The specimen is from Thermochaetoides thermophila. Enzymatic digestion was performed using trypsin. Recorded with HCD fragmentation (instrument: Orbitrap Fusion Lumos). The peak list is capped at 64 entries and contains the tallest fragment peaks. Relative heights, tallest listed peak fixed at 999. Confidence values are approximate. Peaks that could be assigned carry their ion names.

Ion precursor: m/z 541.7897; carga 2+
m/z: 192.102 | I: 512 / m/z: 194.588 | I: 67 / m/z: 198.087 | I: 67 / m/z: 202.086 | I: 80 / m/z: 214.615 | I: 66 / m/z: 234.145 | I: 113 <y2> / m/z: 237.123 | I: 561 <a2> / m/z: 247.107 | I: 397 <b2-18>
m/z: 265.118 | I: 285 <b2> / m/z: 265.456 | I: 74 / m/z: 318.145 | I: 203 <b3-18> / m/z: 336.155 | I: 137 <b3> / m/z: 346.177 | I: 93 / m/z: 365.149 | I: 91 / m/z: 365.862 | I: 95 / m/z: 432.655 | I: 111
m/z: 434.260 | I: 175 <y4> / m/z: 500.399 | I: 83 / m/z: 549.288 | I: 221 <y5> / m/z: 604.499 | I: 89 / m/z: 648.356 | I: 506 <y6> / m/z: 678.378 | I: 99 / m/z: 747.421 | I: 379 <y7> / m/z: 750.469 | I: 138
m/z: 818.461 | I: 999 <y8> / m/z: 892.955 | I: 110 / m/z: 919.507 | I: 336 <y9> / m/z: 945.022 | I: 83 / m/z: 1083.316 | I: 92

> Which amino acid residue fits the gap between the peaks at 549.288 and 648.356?
It works out to 99.068, which fits valine (V) (residue mass 99.068).

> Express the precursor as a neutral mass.
1081.565 Da, which is the difference m/z − 1.00728 multiplied by 2.

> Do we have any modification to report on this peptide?
No reportable modification.

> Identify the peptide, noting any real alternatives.
YTAVVDSLSK (0.99)

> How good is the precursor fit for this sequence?
The theoretical m/z is 541.7900, which gives an error of -0.6 ppm.

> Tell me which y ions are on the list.
y2, y4, y5, y6, y7, y8 and y9.